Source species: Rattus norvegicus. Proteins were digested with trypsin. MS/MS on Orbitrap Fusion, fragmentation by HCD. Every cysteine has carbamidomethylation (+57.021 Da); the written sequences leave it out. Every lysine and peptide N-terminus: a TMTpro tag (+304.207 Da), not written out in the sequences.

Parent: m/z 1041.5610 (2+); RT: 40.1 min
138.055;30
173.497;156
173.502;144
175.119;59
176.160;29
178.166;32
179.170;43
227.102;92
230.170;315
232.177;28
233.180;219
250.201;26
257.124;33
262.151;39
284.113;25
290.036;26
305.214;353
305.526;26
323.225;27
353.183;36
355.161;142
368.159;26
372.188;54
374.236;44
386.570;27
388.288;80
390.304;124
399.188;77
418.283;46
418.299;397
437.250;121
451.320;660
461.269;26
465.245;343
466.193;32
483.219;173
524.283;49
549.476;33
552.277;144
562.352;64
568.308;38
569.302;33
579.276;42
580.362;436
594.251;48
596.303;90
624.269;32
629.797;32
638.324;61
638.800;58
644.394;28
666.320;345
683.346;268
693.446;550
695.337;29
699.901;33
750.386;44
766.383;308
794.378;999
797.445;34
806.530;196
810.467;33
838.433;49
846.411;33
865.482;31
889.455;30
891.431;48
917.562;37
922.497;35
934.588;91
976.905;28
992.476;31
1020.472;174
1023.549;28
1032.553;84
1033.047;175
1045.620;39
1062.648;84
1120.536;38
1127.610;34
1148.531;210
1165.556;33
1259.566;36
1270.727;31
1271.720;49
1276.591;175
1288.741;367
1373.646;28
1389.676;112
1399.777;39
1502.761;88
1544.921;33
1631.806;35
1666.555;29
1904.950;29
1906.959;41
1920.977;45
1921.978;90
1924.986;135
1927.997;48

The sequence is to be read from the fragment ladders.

Precursor m/z 1041.5610, charge 2+, neutral mass 2081.107 Da.

From a start of water plus a proton (19.018), the y ions read from the C-terminal end:
y1 451.320: +432.302 = K(+304.21)
y2 580.362: +129.042 = E
y3 693.446: +113.084 = L/I
y4 806.530: +113.084 = L/I
y5 934.588: +128.058 = Q
y6 1062.648: +128.060 = Q
y8 1288.741: +226.093 = a gap that could be E + P
Last y -> MH+ (whole peptide): 793.37 = an open gap

Series: b; read from: N-terminus; start: a proton (1.007):
b1 465.245: +464.238 = C(+57.02) with the terminal +304.21
b2 552.277: +87.032 = S
b3 666.320: +114.043 = N
b4 794.378: +128.058 = Q
b5 891.431: +97.053 = P
b6 1020.472: +129.041 = E
b7 1148.531: +128.059 = Q
b8 1276.591: +128.060 = Q
b9 1389.676: +113.085 = L/I
b10 1502.761: +113.085 = L/I
b11 1631.806: +129.045 = E
What is left from the last b ion to MH+ less water: 432.30 = K(+304.21)

It matches CSNQPEQQILEK, which is 2081.107 Da by calculation. These steps cannot tell L from I.

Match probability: 0.99
Fragment annotation: 227.10 [int. PE]; 257.12 [int. QQ]; 305.21 [intact tag]; 355.16 [int. QPE]; 437.25 [a1+]; 451.32 [y1+]; 465.25 [b1+]; 483.22 [int. QPEQ]; 524.28 [a2+]; 552.28 [b2+]; 562.35 [y2-H2O+]; 580.36 [y2+]; 596.30 [int. PEQQI]; 638.32 [a3+]; 666.32 [b3+]; 693.45 [y3+]; 699.90 [y9-H2O++]; 766.38 [a4+]; 794.38 [b4+]; 806.53 [y4+]; 891.43 [b5+]; 917.56 [y5-NH3+]; 934.59 [y5+]; 992.48 [a6+]; 1020.47 [b6+]; 1032.55 [parent-H2O++]; 1033.05 [parent-NH3++]; 1045.62 [y6-NH3+]; 1062.65 [y6+]; 1120.54 [a7+]; 1148.53 [b7+]; 1259.57 [b8-NH3+]; 1270.73 [y8-H2O+]; 1271.72 [y8-NH3+]; 1276.59 [b8+]; 1288.74 [y8+]; 1389.68 [b9+]; 1399.78 [y9-NH3+]; 1502.76 [b10+]; 1631.81 [b11+]